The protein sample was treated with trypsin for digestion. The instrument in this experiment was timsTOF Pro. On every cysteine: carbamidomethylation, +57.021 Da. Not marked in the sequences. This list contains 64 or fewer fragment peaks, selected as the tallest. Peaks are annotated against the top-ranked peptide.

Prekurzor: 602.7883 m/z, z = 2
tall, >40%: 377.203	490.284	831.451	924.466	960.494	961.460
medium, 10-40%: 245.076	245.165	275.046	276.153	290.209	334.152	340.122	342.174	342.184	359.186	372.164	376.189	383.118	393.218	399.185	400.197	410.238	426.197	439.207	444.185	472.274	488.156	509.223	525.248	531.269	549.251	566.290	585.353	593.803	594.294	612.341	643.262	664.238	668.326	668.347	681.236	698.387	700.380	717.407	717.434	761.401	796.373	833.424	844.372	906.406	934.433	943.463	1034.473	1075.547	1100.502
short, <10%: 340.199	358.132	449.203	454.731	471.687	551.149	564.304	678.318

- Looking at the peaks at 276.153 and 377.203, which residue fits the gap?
  The distance between the peaks is 101.050, which fits the residue mass of threonine (T), 101.048.

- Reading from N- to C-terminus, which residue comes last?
  Lysine (K)

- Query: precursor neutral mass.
  Subtract 1.00728 from the m/z and multiply the result by 2: 1203.562 Da.

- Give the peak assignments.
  [(245.076, "b2"), (276.153, "y2"), (340.122, "internal ENN-H2O"), (342.174, "internal NNL"), (358.132, "internal ENN"), (359.186, "y3-H2O"), (377.203, "y3"), (472.274, "y4-H2O"), (488.156, "b4"), (490.284, "y4"), (585.353, "y5-H2O"), (700.380, "y6-NH3"), (717.407, "y6"), (831.451, "y7"), (943.463, "y8-NH3"), (960.494, "y8")]

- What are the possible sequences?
  DEENNLLTEK (99%)

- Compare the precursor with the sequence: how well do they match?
  By calculation the m/z is 602.7882, which means an error of +0.1 ppm.